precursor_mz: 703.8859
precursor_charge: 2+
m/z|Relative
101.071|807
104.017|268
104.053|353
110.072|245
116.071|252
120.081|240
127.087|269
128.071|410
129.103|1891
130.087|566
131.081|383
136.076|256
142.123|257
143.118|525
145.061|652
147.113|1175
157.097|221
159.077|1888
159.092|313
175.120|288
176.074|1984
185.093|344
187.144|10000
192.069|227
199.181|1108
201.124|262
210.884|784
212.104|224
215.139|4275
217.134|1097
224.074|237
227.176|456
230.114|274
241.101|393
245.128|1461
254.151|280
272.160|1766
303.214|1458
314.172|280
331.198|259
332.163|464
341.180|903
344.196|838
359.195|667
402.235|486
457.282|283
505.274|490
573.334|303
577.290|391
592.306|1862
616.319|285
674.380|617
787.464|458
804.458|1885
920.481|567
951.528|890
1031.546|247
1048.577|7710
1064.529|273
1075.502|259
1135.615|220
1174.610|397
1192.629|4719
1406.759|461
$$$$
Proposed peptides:
1. TLGSPFVLSSDRK [0.99]
Chemical formula: C62H103N17O20; Precursor error: +0.5 ppm; Intensity explained: 74%; Cleavages seen: 9 of 12; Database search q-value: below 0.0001; Source protein: NAD kinase 2 (nadK2, O34934); Residues: 197-209; Protein's organism: Bacillus subtilis; Order not fixed by the main ion series: T1-L2, V7-L8, S10-D11
Peak labels:
m/z 147.113: y1 +K
m/z 303.214: y2 +R
m/z 505.274: y4 +SD
m/z 592.306: y5 +S
m/z 804.458: y7 +VL
m/z 951.528: y8 +F
m/z 1048.577: y9 +P
m/z 1135.615: y10 +S
m/z 1192.629: y11 +G
m/z 215.139: b2 +TL
m/z 272.160: b3 +G
m/z 359.195: b4 +S
m/z 129.103: y1-H2O
m/z 130.087: y1-NH3
m/z 344.196: y6-H2O++
m/z 1031.546: y9-NH3
m/z 254.151: b3-H2O
m/z 341.180: b4-H2O
m/z 187.144: a2
m/z 331.198: a4
m/z 1406.759: parent
m/z 145.061: internal-GS
m/z 157.097: internal-SP-CO
m/z 185.093: internal-SP
m/z 201.124: internal-LS
m/z 217.134: internal-PF-CO
m/z 245.128: internal-PF
m/z 332.163: internal-SPF
m/z 457.282: internal-PFVL
m/z 120.081: imm F

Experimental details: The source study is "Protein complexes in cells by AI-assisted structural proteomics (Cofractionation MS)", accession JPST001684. The sample derives from Bacillus subtilis subsp. subtilis str. 168. Conditions of this sample: strain: 168. The enzyme used for digestion was trypsin. The experiment used Q Exactive as its mass spectrometer.